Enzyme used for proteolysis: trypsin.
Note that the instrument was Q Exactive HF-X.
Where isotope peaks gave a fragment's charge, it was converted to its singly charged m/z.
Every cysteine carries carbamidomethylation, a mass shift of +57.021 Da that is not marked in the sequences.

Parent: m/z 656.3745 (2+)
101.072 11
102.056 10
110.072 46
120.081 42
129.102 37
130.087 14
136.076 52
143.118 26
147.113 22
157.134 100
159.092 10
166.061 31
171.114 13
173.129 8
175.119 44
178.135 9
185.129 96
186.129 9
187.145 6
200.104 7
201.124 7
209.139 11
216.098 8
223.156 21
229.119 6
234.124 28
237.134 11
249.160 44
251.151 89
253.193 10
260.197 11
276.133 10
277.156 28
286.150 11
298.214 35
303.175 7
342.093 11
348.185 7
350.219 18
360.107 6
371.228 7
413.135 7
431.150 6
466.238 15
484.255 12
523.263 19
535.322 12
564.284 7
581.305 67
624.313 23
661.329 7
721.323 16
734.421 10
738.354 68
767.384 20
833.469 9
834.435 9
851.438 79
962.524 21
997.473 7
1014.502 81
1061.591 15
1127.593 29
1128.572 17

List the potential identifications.
LHVEVAQFQLK
Confidence in the match: 99%

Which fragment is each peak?
y1 147.113
y2 260.197
y4 535.322
y6 734.421
y8 962.524
y9 1061.591
b2 251.151
b3 350.219
y1-H2O 129.102
y1-NH3 130.087
y3-NH3 371.228
a2 223.156
Imm-Q 101.072
Imm-E 102.056
Imm-H 110.072
Imm-F 120.081

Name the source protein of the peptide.
17S U2 SnRNP complex component HTATSF1 (Htatsf1, A6KSQ2), residues 211 to 221.